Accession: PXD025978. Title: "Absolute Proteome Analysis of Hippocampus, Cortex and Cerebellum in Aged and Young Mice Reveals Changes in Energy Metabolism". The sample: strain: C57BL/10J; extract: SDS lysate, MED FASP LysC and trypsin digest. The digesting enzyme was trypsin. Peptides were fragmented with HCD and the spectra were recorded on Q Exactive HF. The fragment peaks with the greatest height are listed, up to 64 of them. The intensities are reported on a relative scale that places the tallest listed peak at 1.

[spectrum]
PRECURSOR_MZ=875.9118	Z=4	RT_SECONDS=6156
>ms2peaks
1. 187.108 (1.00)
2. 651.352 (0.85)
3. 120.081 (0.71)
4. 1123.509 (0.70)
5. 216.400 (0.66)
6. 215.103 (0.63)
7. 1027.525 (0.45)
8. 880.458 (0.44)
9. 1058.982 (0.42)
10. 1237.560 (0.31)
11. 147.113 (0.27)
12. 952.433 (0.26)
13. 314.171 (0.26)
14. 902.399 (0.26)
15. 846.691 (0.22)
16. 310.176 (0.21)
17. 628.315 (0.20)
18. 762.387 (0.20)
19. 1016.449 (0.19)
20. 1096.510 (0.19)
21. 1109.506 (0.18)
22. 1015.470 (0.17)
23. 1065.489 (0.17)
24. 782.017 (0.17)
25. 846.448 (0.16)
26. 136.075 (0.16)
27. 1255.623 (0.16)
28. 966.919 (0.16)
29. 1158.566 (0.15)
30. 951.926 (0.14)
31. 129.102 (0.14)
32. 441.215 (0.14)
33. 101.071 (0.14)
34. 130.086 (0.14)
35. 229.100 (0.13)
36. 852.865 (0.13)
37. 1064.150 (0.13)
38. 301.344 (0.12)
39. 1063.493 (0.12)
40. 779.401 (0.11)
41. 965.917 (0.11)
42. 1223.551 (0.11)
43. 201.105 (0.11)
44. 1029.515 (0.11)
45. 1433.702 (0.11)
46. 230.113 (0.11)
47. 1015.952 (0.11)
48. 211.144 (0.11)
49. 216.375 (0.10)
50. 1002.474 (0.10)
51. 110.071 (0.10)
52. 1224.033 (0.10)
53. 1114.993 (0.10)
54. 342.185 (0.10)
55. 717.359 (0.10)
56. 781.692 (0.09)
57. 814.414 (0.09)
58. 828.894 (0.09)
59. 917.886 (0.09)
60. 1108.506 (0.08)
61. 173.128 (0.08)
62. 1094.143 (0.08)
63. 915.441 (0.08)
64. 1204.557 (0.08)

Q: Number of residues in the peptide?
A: It has 29 residues.

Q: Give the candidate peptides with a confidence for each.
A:
1. DVVVDLVCYRRN[Deamidated]GHNEMDEPMFTQPLMYK (85%)

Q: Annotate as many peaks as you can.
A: {"immonium Q": 101.071, "immonium H": 110.071, "immonium F": 120.081, "y1-H2O": 129.102, "y1-NH3": 130.086, "immonium Y": 136.075, "y1": 147.113, "a2": 187.108, "int. PM-CO": 201.105, "int. PL": 211.144, "b2": 215.103, "int. PM": 229.100, "int. TQ": 230.113, "y2": 310.176, "b3": 314.171, "int. PLM": 342.185, "y3": 441.215, "y10++": 628.315, "y5": 651.352, "b12++": 717.359, "y6-NH3": 762.387, "y6": 779.401, "b20+++": 781.692, "b14++": 814.414, "y7": 880.458, "y8": 1027.525, "b18++": 1058.982, "b19-NH3++": 1114.993, "b19++": 1123.509, "y9": 1158.566, "b21++": 1237.560, "y10": 1255.623, "b12": 1433.702}

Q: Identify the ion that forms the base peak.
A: The ion observed at m/z 187.108 is a2. It represents the first 2 residues (DV), charge 1+, minus CO.

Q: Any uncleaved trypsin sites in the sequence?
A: 2 missed: after R10 and R11.